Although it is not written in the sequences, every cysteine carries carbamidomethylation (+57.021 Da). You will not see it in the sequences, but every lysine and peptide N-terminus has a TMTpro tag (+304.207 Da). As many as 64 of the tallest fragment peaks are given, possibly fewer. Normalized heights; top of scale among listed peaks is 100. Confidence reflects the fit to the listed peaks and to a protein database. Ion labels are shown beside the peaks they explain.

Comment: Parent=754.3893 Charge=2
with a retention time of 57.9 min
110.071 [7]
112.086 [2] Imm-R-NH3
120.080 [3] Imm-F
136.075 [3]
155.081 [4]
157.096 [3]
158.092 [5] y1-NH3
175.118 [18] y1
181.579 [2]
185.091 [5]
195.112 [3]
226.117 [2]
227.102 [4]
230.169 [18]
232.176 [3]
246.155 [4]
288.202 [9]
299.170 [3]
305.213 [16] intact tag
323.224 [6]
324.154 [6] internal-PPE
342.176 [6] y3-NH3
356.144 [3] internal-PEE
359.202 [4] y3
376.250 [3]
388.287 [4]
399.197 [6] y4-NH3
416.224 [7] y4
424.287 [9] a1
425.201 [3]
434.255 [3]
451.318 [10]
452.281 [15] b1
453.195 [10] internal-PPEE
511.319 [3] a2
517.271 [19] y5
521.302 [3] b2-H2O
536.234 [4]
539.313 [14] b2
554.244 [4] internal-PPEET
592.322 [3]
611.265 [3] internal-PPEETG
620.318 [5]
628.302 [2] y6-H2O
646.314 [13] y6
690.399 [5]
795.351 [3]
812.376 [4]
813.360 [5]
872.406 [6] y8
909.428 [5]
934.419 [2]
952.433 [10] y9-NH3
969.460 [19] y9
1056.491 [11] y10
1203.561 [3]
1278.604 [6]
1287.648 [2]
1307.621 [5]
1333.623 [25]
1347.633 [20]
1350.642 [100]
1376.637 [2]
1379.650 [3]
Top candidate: FSPPEETGPSR (0.99)
Calculated mass: 1506.7639 Da; From protein: Transport and Golgi organization protein 1 homolog (Mia3, Q8BI84); Position in protein: 609-619; Protein's organism: Mus musculus

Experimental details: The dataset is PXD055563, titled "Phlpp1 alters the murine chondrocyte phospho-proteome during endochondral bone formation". Sampled organism(s): Mus musculus. Sample details: material: chondrocytes; extract: total protein (unenriched); fraction: 10. Protein digestion was performed with trypsin. The mass spectrometer used for acquisition was Orbitrap Fusion Lumos.